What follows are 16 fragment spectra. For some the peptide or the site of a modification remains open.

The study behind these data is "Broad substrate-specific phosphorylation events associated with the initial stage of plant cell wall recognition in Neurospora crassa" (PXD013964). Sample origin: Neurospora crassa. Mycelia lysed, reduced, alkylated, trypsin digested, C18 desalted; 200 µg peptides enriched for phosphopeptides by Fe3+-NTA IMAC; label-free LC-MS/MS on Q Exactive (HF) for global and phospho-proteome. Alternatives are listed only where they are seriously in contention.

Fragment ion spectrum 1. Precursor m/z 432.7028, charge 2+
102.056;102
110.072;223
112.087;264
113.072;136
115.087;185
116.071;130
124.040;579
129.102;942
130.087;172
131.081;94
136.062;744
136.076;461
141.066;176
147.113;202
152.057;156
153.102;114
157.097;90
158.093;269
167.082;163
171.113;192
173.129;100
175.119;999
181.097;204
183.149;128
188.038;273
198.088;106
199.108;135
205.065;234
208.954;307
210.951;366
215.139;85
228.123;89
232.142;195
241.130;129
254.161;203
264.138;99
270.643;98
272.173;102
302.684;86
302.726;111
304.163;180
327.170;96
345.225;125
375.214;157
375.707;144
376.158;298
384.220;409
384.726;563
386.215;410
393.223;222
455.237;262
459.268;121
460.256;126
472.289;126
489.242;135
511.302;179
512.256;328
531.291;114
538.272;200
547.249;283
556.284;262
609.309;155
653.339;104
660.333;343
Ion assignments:
175.119	y1
386.215	y3
376.158	y6 2+
158.093	y1-NH3
455.237	y4-H3PO4
228.123	y4-H3PO4 2+
556.284	y5-H3PO4
653.339	y6-H3PO4
327.170	y6-H3PO4 2+
183.149	a2
112.087	Imm-R-NH3
Candidates:
  LPTS[+79.9663]PNR (98%)
Theoretical neutral mass: 863.3902 Da
Share of listed intensity explained: 22%

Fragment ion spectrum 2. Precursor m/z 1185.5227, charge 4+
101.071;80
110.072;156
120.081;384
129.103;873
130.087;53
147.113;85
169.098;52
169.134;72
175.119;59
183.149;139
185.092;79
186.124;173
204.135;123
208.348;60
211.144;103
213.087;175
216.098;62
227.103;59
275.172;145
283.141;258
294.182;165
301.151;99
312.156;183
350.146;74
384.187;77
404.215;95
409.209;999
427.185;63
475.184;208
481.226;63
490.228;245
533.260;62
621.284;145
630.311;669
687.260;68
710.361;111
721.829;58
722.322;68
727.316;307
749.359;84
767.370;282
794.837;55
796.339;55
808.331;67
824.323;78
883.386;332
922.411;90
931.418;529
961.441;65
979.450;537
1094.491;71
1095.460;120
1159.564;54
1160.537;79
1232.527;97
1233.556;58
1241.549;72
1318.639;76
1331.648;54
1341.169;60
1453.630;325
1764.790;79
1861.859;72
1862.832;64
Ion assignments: none made
Candidates: unknown

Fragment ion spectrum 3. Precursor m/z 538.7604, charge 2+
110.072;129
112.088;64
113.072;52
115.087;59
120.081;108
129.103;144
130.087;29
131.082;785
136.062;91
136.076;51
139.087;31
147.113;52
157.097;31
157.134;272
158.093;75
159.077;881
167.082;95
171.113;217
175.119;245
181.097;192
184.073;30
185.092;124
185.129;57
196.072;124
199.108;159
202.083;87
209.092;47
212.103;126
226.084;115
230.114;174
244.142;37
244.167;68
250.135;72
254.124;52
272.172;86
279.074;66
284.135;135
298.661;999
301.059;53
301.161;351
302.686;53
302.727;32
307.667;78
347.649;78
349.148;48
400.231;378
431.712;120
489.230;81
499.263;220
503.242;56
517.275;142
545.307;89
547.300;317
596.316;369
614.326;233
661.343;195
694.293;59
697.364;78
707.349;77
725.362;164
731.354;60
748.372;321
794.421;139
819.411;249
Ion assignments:
175.119	y1
694.293	y6
347.649	y6 2+
503.242	y9 2+
185.129	b2
158.093	y1-NH3
244.142	y2-H3PO4
301.161	y3-H3PO4
499.263	y5-H3PO4
250.135	y5-H3PO4 2+
596.316	y6-H3PO4
298.661	y6-H3PO4 2+
697.364	y7-H3PO4
794.421	y8-H3PO4
157.134	a2
112.088	Imm-R-NH3
Candidates:
  ALPTPPTGS[+79.9663]R (95%)
Theoretical neutral mass: 1075.5063 Da
Share of listed intensity explained: 31%

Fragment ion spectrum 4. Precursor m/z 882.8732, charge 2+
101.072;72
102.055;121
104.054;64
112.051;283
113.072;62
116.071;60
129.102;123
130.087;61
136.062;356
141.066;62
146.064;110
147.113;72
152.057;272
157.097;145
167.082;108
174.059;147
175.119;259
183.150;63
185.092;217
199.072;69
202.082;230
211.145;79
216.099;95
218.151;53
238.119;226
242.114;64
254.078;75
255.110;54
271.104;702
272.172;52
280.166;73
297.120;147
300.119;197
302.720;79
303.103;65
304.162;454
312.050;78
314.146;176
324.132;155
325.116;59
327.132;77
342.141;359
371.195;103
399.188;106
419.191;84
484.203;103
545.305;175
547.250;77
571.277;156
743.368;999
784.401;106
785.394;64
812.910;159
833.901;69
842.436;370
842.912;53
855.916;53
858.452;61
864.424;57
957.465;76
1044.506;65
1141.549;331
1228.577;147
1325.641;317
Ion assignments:
175.119	y1
304.162	y2
419.191	y3
547.250	y4
743.368	y6
842.436	y7
957.465	y8
1044.506	y9
1141.549	y10
571.277	y10 2+
1228.577	y11
1325.641	y12
202.082	b2
271.104	b3-H3PO4
342.141	b4-H3PO4
157.097	int(PS-CO)
167.082	int(PS-H2O)
185.092	int(PS)
300.119	int(PSD)
399.188	int(PSDV)
484.203	int(PSPSD)
101.072	Imm-Q
102.055	Imm-E
Candidates:
  SNS[+79.9663]APSPSDVPVQDER (95%)
Theoretical neutral mass: 1763.7363 Da
Share of listed intensity explained: 57%

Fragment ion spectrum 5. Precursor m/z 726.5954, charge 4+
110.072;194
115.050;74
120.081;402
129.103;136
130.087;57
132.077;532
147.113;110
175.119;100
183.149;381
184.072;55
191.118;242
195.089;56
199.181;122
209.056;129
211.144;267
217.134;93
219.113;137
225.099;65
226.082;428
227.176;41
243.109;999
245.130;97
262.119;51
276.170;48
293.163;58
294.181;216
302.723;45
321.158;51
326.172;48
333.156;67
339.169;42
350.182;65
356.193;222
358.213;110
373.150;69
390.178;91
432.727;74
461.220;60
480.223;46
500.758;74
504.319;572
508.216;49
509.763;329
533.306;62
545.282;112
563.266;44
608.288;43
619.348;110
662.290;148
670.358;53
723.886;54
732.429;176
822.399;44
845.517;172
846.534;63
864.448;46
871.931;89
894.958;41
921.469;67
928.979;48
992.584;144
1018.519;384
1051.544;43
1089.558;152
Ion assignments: none made
Candidates: unknown

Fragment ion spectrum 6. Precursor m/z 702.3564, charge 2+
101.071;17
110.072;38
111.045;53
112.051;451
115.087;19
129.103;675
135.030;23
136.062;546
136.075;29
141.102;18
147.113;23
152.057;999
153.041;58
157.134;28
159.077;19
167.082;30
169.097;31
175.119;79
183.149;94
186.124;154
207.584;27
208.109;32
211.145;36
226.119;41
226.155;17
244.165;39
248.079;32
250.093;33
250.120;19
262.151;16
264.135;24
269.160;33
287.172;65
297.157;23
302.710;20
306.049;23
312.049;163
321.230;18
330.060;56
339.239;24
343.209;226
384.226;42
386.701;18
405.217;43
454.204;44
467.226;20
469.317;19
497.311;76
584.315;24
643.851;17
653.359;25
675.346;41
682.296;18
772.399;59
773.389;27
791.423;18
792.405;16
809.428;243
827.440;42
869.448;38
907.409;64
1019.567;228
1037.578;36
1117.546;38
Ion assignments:
175.119	y1
343.209	y3
682.296	y6
907.409	y8
454.204	y8 2+
1117.546	y10
159.077	b2
287.172	b3
384.226	b4
497.311	b5
584.315	y6-H3PO4
809.428	y8-H3PO4
405.217	y8-H3PO4 2+
1019.567	y10-H3PO4
269.160	b3-H2O
469.317	a5
339.239	int(KPI)
101.071	Imm-Q
Candidates:
  TGKPIPQS[+79.9663]ATPAR (99%)
Theoretical neutral mass: 1402.6970 Da
Share of listed intensity explained: 24%

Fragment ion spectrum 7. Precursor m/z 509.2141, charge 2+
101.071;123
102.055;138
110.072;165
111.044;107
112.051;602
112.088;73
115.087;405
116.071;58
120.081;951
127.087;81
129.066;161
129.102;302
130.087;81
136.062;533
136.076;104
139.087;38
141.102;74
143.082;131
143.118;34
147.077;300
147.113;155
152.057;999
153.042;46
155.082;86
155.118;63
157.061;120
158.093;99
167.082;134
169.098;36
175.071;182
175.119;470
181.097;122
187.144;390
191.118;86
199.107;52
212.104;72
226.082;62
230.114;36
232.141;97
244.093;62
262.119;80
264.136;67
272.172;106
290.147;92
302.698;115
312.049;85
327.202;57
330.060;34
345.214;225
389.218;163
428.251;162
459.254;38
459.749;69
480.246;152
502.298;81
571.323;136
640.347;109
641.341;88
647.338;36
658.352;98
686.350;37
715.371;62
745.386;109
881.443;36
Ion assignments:
175.119	y1
290.147	y2
389.218	y3
502.298	y4
175.071	b2
158.093	y1-NH3
571.323	y5-H3PO4
658.352	y6-H3PO4
745.386	y7-H3PO4
157.061	b2-H2O
244.093	b3-H2O
147.077	a2
112.088	Imm-R-NH3
Candidates:
  SSSSS[+79.9663]LVDR (75%)
  SSSS[+79.9663]SLVDR (15%)
  SSS[+79.9663]SSLVDR (5%)
Positional isomers that this scan does not fully resolve.

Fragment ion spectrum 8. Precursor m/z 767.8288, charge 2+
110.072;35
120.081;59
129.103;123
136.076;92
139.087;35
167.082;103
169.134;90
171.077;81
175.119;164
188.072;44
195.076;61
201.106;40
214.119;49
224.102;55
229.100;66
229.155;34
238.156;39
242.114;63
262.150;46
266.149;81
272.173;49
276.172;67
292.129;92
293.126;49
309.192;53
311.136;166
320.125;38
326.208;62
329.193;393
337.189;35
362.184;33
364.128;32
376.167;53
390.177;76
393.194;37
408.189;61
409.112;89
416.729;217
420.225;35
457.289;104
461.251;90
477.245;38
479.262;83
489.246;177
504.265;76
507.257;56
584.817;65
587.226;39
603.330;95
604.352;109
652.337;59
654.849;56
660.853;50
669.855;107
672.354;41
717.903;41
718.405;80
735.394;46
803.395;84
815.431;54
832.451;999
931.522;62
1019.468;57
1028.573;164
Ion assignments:
175.119	y1
329.193	y3
457.289	y4
604.352	y5
735.394	y6
832.451	y7
416.729	y7 2+
931.522	y8
1028.573	y9
815.431	y7-NH3
584.817	y11-H3PO4 2+
171.077	b2-H3PO4
242.114	b3-H3PO4
409.112	b4-H3PO4
201.106	int(PM-CO)
229.100	int(PM)
276.172	int(FK)
364.128	int(S[+79.9663]PV)
376.167	int(PMF)
504.265	int(PMFK)
120.081	Imm-F
Candidates:
  ST[+79.9663]AS[+79.9663]PVPMFKPGR (60%)
  S[+79.9663]TAS[+79.9663]PVPMFKPGR (40%)
Positional isomers that this scan does not fully resolve.

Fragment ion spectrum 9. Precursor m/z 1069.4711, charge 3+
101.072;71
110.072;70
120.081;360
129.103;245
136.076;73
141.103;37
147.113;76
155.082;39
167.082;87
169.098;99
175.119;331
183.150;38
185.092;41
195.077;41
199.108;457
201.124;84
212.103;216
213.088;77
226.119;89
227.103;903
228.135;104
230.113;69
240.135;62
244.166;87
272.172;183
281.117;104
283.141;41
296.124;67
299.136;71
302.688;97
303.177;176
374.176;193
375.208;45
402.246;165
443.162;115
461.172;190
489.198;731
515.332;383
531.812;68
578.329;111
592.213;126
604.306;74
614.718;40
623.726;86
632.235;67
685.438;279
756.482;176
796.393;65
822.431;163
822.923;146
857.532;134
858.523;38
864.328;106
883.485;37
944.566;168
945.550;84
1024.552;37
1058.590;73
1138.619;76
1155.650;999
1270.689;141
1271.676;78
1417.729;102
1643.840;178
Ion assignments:
175.119	y1
303.177	y2
402.246	y3
515.332	y4
685.438	y6
756.482	y7
857.532	y8
944.566	y9
1058.590	y10
1155.650	y11
578.329	y11 2+
1270.689	y12
1417.729	y13
1643.840	y15
822.431	y15 2+
230.113	b2
1138.619	y11-NH3
212.103	b2-H2O
213.088	b2-NH3
461.172	b4-NH3
592.213	b5-NH3
864.328	b8-NH3
101.072	a1
199.108	int(PE-CO)
227.103	int(PE)
228.135	int(VQ)
299.136	int(PNS)
374.176	int(PEF)
489.198	int(PEFD)
120.081	Imm-F
822.923	y15 2+ iso1
858.523	y8 iso1
1271.676	y12 iso1
Candidates:
  QTTM[+15.9949]MSNAS[+79.9663]DDTAIPEFDPNSTAGILVQR (55%)
  QTTM[+15.9949]MSNASDDT[+79.9663]AIPEFDPNSTAGILVQR (30%)
  QTTM[+15.9949]MS[+79.9663]NASDDTAIPEFDPNSTAGILVQR (10%)
Positional isomers that this scan does not fully resolve.

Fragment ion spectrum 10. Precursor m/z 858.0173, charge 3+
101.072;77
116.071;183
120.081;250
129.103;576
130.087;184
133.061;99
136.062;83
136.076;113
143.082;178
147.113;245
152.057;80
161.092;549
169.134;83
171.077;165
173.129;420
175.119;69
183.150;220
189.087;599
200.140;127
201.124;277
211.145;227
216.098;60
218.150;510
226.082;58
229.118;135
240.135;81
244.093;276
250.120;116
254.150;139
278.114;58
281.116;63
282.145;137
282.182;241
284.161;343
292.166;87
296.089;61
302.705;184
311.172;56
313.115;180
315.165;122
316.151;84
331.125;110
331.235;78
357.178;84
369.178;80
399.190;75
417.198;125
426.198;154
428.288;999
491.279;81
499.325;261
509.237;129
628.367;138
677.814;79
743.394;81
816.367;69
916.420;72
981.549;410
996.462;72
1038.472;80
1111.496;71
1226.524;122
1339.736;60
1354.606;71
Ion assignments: none made
Candidates: no peptide assigned

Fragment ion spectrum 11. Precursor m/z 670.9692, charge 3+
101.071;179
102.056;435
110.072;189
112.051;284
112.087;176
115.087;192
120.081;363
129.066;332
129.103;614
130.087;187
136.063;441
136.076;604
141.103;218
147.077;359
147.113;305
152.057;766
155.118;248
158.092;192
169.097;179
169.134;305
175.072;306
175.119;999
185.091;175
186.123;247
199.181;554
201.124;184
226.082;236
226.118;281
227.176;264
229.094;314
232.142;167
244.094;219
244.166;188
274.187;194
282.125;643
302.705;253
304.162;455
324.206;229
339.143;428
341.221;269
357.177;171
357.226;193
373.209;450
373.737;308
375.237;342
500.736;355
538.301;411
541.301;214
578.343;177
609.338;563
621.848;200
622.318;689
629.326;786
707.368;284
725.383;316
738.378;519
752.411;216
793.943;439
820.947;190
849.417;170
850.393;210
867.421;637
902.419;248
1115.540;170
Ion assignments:
175.119	y1
274.187	y2
375.237	y3
538.301	y4
609.338	y5
738.378	y6
867.421	y7
175.072	b2
158.092	y1-NH3
357.226	y3-H2O
849.417	y7-H2O
244.094	b3-H3PO4
357.177	b4-H3PO4
850.393	b8-H3PO4
147.077	a2
102.056	Imm-E
112.087	Imm-R-NH3
136.076	Imm-Y
Candidates:
  SSS[+79.9663]IIRGS[+79.9663]PVEEAYTVR (80%)
  SS[+79.9663]SIIRGS[+79.9663]PVEEAYTVR (10%)
  S[+79.9663]SSIIRGS[+79.9663]PVEEAYTVR (5%)
Positional isomers that this scan does not fully resolve.

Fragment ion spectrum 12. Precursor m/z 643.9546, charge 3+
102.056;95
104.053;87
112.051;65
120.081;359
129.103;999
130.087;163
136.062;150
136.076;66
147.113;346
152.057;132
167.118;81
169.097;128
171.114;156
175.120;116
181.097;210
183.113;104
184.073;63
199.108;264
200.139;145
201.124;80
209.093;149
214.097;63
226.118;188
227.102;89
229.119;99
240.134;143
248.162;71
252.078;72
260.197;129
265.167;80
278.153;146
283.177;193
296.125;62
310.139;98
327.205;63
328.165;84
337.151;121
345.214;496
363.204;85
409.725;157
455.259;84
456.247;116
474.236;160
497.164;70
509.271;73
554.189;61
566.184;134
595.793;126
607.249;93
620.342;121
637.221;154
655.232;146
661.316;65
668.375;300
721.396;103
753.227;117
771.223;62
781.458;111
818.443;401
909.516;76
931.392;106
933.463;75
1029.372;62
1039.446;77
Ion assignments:
147.113	y1
248.162	y2
345.214	y3
620.342	y5
721.396	y6
818.443	y7
409.725	y7 2+
933.463	y8
771.223	b7
129.103	y1-H2O
130.087	y1-NH3
327.205	y3-H2O
455.259	y4-H2O
456.247	y4-NH3
474.236	int(PTFQ)
120.081	Imm-F
Candidates:
  AS[+79.9663]SDDNTILDPTFQPTK (40%)
  ASS[+79.9663]DDNTILDPTFQPTK (35%)
  ASSDDNT[+79.9663]ILDPTFQPTK (25%)
Positional isomers that this scan does not fully resolve.

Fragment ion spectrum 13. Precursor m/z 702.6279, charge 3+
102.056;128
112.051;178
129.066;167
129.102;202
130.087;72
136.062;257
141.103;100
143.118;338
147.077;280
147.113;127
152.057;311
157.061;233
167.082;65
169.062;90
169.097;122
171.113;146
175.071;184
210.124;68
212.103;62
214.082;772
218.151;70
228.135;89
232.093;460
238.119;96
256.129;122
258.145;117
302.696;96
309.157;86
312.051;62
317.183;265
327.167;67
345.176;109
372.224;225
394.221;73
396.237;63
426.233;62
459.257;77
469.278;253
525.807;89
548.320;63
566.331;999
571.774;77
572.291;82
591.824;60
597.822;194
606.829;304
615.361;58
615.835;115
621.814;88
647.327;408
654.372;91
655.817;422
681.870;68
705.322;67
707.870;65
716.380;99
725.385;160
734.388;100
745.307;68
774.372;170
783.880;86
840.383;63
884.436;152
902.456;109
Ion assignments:
147.113	y1
218.151	y2
372.224	y4
469.278	y5
566.331	y6
175.071	b2
232.093	b3
345.176	b4
129.102	y1-H2O
130.087	y1-NH3
258.145	y3-NH3
571.774	y11-H3PO4 2+
655.817	y13-H3PO4 2+
157.061	b2-H2O
214.082	b3-H2O
327.167	b4-H2O
147.077	a2
317.183	a4
129.066	int(GA)
141.103	int(PA-CO)
143.118	int(GL-CO)
169.097	int(PA)
171.113	int(GL)
238.119	int(PAS-H2O)
256.129	int(PAS)
Candidates:
  SSGLSS[+79.9663]VPASRPS[+79.9663]S[+79.9663]PPPGAK (40%)
  SSGLSS[+79.9663]VPAS[+79.9663]RPSS[+79.9663]PPPGAK (30%)
  SSGLSS[+79.9663]VPAS[+79.9663]RPS[+79.9663]SPPPGAK (10%)
  SSGLS[+79.9663]SVPASRPS[+79.9663]S[+79.9663]PPPGAK (5%)
Positional isomers that this scan does not fully resolve.

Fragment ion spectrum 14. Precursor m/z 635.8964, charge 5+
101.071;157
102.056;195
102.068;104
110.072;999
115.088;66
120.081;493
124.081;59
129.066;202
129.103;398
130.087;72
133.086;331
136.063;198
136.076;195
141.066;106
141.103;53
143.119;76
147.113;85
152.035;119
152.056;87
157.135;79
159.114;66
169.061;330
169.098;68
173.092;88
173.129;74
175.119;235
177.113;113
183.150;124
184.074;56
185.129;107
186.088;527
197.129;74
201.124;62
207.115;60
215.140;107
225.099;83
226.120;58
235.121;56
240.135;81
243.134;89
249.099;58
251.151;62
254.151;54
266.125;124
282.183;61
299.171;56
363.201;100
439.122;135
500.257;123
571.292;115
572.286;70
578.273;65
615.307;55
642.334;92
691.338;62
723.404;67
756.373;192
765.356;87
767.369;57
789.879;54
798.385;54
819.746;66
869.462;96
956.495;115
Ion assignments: none made
Candidates: unidentified

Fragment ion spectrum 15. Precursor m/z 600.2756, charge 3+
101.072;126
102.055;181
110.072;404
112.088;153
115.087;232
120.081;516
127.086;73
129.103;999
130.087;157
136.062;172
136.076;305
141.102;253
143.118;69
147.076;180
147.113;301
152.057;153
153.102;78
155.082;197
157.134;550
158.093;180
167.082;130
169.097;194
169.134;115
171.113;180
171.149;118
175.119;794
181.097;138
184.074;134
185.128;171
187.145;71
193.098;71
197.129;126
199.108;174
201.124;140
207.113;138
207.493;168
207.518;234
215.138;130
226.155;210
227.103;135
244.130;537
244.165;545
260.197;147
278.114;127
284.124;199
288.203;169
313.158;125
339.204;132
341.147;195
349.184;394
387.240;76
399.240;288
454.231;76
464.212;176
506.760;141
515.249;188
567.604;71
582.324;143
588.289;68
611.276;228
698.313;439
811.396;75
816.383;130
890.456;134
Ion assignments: none made
Candidates: not identified

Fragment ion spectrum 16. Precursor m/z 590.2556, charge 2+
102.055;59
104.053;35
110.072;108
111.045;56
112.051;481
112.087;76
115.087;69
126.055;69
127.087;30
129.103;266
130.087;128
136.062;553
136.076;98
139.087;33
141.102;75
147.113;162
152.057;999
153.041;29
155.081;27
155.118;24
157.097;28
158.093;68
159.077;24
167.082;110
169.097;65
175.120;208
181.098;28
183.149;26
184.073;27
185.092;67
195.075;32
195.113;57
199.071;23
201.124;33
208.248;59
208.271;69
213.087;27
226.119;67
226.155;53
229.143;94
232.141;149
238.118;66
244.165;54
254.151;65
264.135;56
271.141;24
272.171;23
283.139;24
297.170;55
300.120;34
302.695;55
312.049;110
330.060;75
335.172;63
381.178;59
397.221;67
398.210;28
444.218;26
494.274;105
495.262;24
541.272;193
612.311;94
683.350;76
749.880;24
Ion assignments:
175.120	y1
232.141	y2
444.218	y4
541.272	y5
271.141	y5 2+
612.311	y6
683.350	y7
158.093	y1-NH3
199.071	b2-H2O
102.055	a1
112.087	Imm-R-NH3
Candidates:
  ESS[+79.9663]LAAPPDGR (60%)
  ES[+79.9663]SLAAPPDGR (40%)
Positional isomers that this scan does not fully resolve.